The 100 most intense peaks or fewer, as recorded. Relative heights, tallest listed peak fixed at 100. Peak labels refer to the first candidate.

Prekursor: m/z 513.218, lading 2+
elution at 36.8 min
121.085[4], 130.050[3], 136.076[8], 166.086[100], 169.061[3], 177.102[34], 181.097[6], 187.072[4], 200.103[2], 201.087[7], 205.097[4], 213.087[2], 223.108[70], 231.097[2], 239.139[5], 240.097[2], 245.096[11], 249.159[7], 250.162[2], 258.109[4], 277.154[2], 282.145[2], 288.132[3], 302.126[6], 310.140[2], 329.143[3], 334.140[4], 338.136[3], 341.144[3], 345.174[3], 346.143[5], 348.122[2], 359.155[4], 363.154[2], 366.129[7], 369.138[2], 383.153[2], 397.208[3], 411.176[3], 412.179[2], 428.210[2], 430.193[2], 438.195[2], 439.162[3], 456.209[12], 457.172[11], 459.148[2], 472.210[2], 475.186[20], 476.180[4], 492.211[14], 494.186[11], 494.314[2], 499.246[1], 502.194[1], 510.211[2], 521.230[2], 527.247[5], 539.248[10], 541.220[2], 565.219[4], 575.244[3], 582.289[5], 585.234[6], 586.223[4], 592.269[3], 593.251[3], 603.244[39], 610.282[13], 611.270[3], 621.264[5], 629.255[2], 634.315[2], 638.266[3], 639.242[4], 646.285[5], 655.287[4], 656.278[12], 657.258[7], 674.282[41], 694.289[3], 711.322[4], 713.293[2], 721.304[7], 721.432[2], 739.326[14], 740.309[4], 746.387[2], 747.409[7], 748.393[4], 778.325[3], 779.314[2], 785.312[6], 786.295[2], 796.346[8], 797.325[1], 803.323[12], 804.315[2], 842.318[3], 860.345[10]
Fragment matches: 166.086 is y(1)+, 169.061 is int. EG-H2O, 181.097 is b(2)-CH4SO+, 187.072 is int. EG, 200.103 is int. QA, 201.087 is int. AE, 205.097 is y(2)-H2O+, 213.087 is int. TE-H2O, 223.108 is y(2)+, 231.097 is int. TE, 240.097 is int. EQ-H2O, 245.096 is b(2)+, 258.109 is int. EQ, 282.145 is b(3)-CH4SO+, 329.143 is int. EQA, 334.140 is y(3)-H2O+, 341.144 is int. TEQ-H2O, 346.143 is b(3)+, 359.155 is int. TEQ, 430.193 is int. TEQA, 456.209 is int. PTEQ, 457.172 is b(4)-H2O+, 475.186 is b(4)+, 527.247 is int. PTEQA, 539.248 is b(5)-CH4SO+, 585.234 is b(5)-H2O+, 586.223 is b(5)-NH3+, 603.244 is b(5)+, 610.282 is b(6)-CH4SO+, 646.285 is a(6)+, 657.258 is b(6)-NH3+, 674.282 is b(6)+, 739.326 is b(7)-CH4SO+, 785.312 is b(7)-H2O+, 786.295 is b(7)-NH3+, 796.346 is b(8)-CH4SO+, 803.323 is b(7)+, 860.345 is b(8)+
Assignment: M[Oxidation]PTEQAEGF 98%
Mods: oxidation on M1; Chemical formula: C43H64N10O17S; Theoretical neutral mass: 1024.4172 Da; Intensity explained: 65%; Backbone bonds with an ion: 7 of 8; From protein: D-aminoacyl-tRNA deacylase 1 (DTD1, Q8TEA8)

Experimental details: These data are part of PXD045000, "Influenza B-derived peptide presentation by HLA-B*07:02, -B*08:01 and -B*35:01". The sample material stems from Homo sapiens. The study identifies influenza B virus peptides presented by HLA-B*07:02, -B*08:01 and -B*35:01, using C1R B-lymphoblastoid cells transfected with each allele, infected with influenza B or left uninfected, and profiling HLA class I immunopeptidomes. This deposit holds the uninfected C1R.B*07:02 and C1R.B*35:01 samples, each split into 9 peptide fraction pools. Conditions of this sample: strain: C1R.B*35:01; material: B-lymphoblastoid cells; genotype: transfected with HLA-B*35:01; treatment: uninfected; extract: HLA class I peptides immunopurified with W6/32 antibody; fraction: pool 3. Digestion: none; peptides measured without protease treatment. Recorded on Q Exactive.